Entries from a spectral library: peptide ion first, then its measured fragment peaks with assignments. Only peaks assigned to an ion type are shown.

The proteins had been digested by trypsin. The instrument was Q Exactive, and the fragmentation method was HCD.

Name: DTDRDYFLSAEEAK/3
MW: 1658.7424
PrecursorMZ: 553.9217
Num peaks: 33
120.081 89 immonium F
129.102 28 y1-H2O
130.086 12 y1-NH3
131.081 8 internal SA-CO
136.075 34 immonium Y
147.113 21 y1
159.076 11 internal SA
189.087 3 a2
200.139 3 y2-H2O
201.086 3 internal AE
201.123 13 y2-NH3
218.149 19 y2
288.118 4 internal SAE
317.656 2 y6++
329.182 8 y3-H2O
347.192 8 y3
417.161 8 internal SAEE
458.223 3 y4-H2O
476.235 18 y4
488.204 7 b4
530.242 2 y5-NH3
547.270 25 y5
603.233 16 b5
616.288 4 y6-H2O
634.302 100 y6
729.378 4 y7-H2O
738.304 11 a6
747.388 30 y7
766.298 58 b6
885.369 20 a7
894.449 6 y8
913.367 75 b7
1026.454 3 b8
Confidence: firm

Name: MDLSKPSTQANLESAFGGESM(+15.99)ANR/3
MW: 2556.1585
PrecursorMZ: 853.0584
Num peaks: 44
187.071 7 internal GE
201.124 8 internal LS
216.134 15 internal SK
219.079 14 a2
228.135 7 internal NL
243.135 6 internal LE
247.074 17 b2
286.139 20 internal PST
299.172 6 internal ANL
332.163 23 a3
360.159 11 b3
414.197 7 internal PSTQ
447.190 18 b4
492.714 12 y9++
507.233 7 y4
530.266 10 b10++
575.289 9 b5
578.275 7 b11-H2O++
587.279 22 b11++
594.264 23 y5
599.281 6 internal PSTQAN
643.822 20 b12++
708.343 9 b13++
716.334 13 y7-CH4SO
723.304 8 y6
742.857 8 b14-H2O++
773.353 30 y8-CH4SO
778.375 8 b15-H2O++
780.326 29 y7
787.367 8 b15++
837.351 100 y8
920.423 27 y9-CH4SO
970.477 7 b9-H2O
984.419 63 y9
988.481 13 b9
991.457 9 y10-CH4SO
1055.458 21 y10
1059.519 16 b10
1078.490 13 y11-CH4SO
1126.504 8 b22-NH3++
1142.488 43 y11
1173.557 16 b11
1271.535 23 y12
1286.643 8 b12
Confidence: firm

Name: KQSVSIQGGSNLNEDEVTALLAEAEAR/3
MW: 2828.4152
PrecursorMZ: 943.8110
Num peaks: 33
200.139 13 internal NL-CO
201.124 16 internal SI
228.134 11 internal NL
242.149 17 internal IQ
246.156 14 y2
329.182 11 internal SIQ
375.199 13 y3
443.265 19 b4
446.237 23 y4
530.298 10 b5
575.278 39 y5
643.386 19 b6
646.315 99 y6
759.400 80 y7
771.449 20 b7
835.397 13 b16-NH3++
843.901 13 b16++
844.396 20 b16++ iso1
872.488 63 y8
885.465 13 b9
893.438 10 b17++
934.949 27 b18-H2O++
964.454 10 y18-NH3++
970.467 17 b19-H2O++
972.502 9 b10
979.481 12 b19++
1044.571 100 y10
1086.556 17 b11
1199.646 22 b12
1272.677 15 y12
1387.709 20 y13
1516.740 10 y14
1630.781 10 y15
Confidence: firm